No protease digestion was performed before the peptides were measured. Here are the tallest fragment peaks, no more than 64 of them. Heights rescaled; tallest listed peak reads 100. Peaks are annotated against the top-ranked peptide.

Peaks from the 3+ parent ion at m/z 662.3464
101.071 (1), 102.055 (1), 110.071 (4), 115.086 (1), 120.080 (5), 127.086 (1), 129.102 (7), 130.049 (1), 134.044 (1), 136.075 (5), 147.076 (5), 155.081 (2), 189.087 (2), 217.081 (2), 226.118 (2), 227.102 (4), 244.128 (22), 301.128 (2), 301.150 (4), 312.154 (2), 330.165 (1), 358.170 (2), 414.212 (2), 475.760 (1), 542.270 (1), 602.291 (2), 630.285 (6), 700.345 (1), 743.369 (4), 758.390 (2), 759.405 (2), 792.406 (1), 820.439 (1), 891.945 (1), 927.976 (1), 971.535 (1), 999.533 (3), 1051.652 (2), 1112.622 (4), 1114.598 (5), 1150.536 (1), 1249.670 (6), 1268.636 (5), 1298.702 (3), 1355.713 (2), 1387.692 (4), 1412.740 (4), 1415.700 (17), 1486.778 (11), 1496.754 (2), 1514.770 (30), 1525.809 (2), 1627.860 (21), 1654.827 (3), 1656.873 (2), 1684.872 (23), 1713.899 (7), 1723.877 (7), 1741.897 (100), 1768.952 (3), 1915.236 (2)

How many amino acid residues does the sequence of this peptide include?
Residues: 18.

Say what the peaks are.
y1: 147.076
y2: 244.128
y3: 301.150
y4: 358.170
y11: 1114.598
y16: 1768.952
b2: 217.081
b3: 330.165
b5: 630.285
b6: 743.369
b11: 1268.636
b12: 1415.700
b13: 1514.770
b14: 1627.860
b15: 1684.872
b16: 1741.897
y1-NH3: 130.049
y2-H2O: 226.118
y2-NH3: 227.102
y10-H2O: 999.533
b3-H2O: 312.154
b13-H2O: 1496.754
b16-H2O: 1723.877
a2: 189.087
a5: 602.291
a13: 1486.778
a15: 1656.873
a16: 1713.899
int GP-CO: 127.086
int GP: 155.081
int YH: 301.128
int IYH: 414.212
int YHLQ: 542.270
Imm-Q: 101.071
Imm-H: 110.071
Imm-F: 120.080
Imm-Y: 136.075

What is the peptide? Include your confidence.
DTIYHLQPSGRFVIGGPQ [secure]

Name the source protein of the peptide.
S-adenosylmethionine synthase isoform type-1 (MAT1A, Q2KJC6), residues 240 to 257 (not unique: other genes encoding it, 1).

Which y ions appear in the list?
y1, y2, y3, y4, y11 and y16.